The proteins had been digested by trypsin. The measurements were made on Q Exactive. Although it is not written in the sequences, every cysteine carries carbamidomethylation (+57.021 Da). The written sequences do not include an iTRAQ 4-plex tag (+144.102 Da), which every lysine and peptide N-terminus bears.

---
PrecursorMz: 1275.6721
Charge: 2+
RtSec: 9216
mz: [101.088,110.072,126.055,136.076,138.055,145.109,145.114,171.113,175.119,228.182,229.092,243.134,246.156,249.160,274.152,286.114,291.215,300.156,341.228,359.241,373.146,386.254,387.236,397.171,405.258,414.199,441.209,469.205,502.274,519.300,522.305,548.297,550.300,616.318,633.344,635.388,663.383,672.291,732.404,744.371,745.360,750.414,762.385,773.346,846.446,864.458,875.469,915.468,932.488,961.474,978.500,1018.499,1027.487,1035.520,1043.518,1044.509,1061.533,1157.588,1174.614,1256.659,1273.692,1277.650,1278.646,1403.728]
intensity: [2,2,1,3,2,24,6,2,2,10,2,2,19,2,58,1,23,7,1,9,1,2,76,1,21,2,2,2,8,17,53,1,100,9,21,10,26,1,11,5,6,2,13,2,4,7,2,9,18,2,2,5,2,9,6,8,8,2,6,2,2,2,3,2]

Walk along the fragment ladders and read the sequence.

Precursor neutral mass is 2549.330 Da (m/z 1275.6721, charge state 2+).

y ions, from the C-terminus, starting at water plus a proton (19.018):
y1 291.215: +272.197 = K(+144.10)
y2 405.258: +114.043 = N
y3 519.300: +114.042 = N
y4 633.344: +114.044 = N
y5 762.385: +129.041 = E
y6 875.469: +113.084 = L/I
y7 932.488: +57.019 = G
y8 1061.533: +129.045 = E
y9 1174.614: +113.081 = L/I
y10 1273.692: +99.078 = V
Last y ion to whole peptide (MH+): 1276.64 = a gap (residues unknown)

Here is the b series, read from the N-terminus and starting from a proton (1.007):
b1 274.152: +273.145 = E with the terminal +144.10
b2 387.236: +113.084 = L/I
b3 550.300: +163.064 = Y
b4 663.383: +113.083 = L/I
b5 750.414: +87.031 = S
b6 864.458: +114.044 = N
b7 978.500: +114.042 = N
b8 1035.520: +57.020 = G
b10 1277.650: +242.130 = possibly E + L/I (order not shown)

So far the sequence reads ELYLSNNG[242.130 Da]VLEGLENNNK, with masses in place of the unread parts. Mass does not tell L from I, so L stands for either.

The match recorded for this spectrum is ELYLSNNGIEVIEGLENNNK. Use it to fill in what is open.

IE accounts for the 242.130 gap (calc. 242.127).
Its calculated mass is 2549.322 Da, and the precursor gives 2549.330.

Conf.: almost certain, 99%
Fragment assignments: 136.076 immonium Y | 145.109 tag ion | 171.113 int. GI | 229.092 int. NN | 243.134 int. IE | 246.156 a1 | 274.152 b1 | 286.114 int. NNG | 291.215 y1 | 300.156 int. GIE | 359.241 a2 | 373.146 int. SNNG | 387.236 b2 | 405.258 y2 | 414.199 int. NGIE | 502.274 y3-NH3 | 519.300 y3 | 522.305 a3 | 550.300 b3 | 616.318 y4-NH3 | 633.344 y4 | 635.388 a4 | 663.383 b4 | 732.404 b5-H2O | 744.371 y5-H2O | 745.360 y5-NH3 | 750.414 b5 | 762.385 y5 | 846.446 b6-H2O | 864.458 b6 | 875.469 y6 | 915.468 y7-NH3 | 932.488 y7 | 961.474 b7-NH3 | 978.500 b7 | 1018.499 b8-NH3 | 1035.520 b8 | 1043.518 y8-H2O | 1044.509 y8-NH3 | 1061.533 y8 | 1157.588 y9-NH3 | 1174.614 y9 | 1256.659 y10-NH3 | 1273.692 y10 | 1277.650 b10